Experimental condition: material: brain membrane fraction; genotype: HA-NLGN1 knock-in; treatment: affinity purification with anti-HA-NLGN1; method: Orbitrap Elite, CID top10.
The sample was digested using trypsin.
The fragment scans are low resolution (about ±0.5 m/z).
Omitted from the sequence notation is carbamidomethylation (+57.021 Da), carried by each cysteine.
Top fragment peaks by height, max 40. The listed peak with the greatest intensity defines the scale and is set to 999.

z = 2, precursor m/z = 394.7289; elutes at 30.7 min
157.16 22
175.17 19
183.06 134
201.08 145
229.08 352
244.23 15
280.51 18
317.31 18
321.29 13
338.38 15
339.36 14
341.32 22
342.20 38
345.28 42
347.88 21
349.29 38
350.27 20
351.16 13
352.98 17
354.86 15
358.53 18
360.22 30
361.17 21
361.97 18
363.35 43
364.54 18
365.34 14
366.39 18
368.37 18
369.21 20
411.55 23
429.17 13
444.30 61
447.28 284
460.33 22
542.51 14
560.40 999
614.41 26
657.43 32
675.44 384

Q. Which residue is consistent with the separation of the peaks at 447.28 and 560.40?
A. The difference is 113.12, which corresponds to leucine or isoleucine (L/I), residue mass 113.08.

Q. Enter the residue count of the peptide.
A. 7 residues in total.

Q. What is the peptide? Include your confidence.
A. LDISNVK
Assignment confidence: fairly confident
Also possible: -

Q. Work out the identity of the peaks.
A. 201.08 = a2, 229.08 = b2, 360.22 = y3, 447.28 = y4, 560.40 = y5, 614.41 = a6, 657.43 = y6-H2O, 675.44 = y6